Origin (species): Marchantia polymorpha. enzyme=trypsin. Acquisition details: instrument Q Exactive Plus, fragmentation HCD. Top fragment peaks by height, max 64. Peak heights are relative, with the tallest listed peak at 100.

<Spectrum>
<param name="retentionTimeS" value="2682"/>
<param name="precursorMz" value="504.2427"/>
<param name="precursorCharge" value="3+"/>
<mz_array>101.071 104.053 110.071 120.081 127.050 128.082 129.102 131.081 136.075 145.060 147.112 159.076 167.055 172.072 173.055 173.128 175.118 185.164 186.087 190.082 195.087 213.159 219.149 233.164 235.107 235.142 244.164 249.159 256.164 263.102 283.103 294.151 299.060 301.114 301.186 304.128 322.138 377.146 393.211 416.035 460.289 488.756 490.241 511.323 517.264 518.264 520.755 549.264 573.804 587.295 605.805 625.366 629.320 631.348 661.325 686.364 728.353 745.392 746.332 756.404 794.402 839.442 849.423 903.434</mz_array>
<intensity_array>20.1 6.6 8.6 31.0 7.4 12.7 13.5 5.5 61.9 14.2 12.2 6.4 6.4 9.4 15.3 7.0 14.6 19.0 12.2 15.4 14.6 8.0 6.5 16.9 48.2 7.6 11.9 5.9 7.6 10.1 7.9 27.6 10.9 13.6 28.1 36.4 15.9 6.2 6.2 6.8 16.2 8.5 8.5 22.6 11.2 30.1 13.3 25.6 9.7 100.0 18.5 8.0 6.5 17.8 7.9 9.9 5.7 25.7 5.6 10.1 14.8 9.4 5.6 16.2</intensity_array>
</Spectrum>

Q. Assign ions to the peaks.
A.
ion	m/z
y1 +K	147.112
y2 +P	244.164
y3 +G	301.186
y5 +PI	511.323
y5(2+)	256.164
y6 +N	625.366
y7 +M	756.404
y8 +M[+15.9949]	903.434
y9(2+) +H	520.755
y10(2+) +G	549.264
y11(2+) +I	605.805
b2 +DG	173.055
b3 +Q	301.114
y1-H2O	129.102
y8-CH4SO	839.442
y9-CH4SO(2+)	488.756
y10-CH4SO(2+)	517.264
y11-CH4SO(2+)	573.804
y12-NH3(2+)	661.325
b3-H2O	283.103
a2	145.060
imm(Q)	101.071
imm(M)	104.053
imm(H)	110.071

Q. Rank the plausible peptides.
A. DGQIGHM[+15.9949]MNPIGPK
ID confidence: 90%
Other possibilities: DGQIGHMM[+15.9949]NPIGPK 5%

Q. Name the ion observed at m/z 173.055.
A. The signal at m/z 173.055 corresponds to b2, namely the first 2 residues (DG), charge 1+.

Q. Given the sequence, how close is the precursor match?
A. Calculated m/z 504.2429 implies an error of -0.4 ppm.

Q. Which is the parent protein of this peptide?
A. ABM domain-containing protein (AXG93_4003s1210, A0A176W995), residues 194 to 207.